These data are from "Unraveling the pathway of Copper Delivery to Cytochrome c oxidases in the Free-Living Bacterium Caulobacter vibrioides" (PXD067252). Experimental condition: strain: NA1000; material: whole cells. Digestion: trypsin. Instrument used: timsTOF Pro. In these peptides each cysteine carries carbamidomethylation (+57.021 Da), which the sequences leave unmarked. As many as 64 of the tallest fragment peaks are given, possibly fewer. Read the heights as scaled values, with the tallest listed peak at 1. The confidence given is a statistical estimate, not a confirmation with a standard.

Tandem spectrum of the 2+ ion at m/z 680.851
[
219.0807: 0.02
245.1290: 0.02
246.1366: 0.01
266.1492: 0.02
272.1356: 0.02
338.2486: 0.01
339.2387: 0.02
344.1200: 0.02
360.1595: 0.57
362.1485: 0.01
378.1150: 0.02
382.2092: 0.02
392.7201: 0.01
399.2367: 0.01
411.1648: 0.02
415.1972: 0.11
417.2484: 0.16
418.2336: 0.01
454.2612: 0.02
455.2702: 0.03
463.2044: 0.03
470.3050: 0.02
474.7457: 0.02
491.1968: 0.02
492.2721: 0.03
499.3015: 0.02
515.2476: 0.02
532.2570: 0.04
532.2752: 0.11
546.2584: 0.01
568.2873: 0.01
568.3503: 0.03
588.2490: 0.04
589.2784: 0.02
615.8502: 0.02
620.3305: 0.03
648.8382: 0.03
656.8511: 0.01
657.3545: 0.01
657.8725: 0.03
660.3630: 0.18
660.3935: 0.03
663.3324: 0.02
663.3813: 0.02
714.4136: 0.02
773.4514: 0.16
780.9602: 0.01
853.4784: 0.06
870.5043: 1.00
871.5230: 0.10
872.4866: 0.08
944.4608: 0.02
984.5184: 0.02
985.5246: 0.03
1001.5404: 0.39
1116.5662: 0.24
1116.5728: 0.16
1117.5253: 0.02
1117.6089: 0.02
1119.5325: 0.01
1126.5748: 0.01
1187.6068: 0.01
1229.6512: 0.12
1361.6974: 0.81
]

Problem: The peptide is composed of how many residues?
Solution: Peptide length = 11 residues.

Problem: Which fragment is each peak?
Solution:
m/z 417.2484: y(3)
m/z 532.2752: y(4)
m/z 660.3630: y(5)
m/z 773.4514: y(6)
m/z 870.5043: y(7)
m/z 1001.5404: y(8)
m/z 1116.5728: y(9)
m/z 1229.6512: y(10)
m/z 245.1290: b(2)
m/z 360.1595: b(3)
m/z 491.1968: b(4)
m/z 588.2490: b(5)
m/z 944.4608: b(8)
m/z 399.2367: y(3)-H2O
m/z 515.2476: y(4)-NH3
m/z 853.4784: y(7)-NH3
m/z 984.5184: y(8)-NH3
m/z 492.2721: y(8)-H2O^2+
m/z 463.2044: a(4)
m/z 339.2387: internal PLK

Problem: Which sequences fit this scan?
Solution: {"MLDMPLKDIER": "99%"}

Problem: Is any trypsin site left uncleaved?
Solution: The missed-cleavage count is 1, with no cut after K7.

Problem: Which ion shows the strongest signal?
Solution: Ion: y(7). m/z: 870.5043. Corresponds to the last 7 residues (PLKDIER), charge 1+.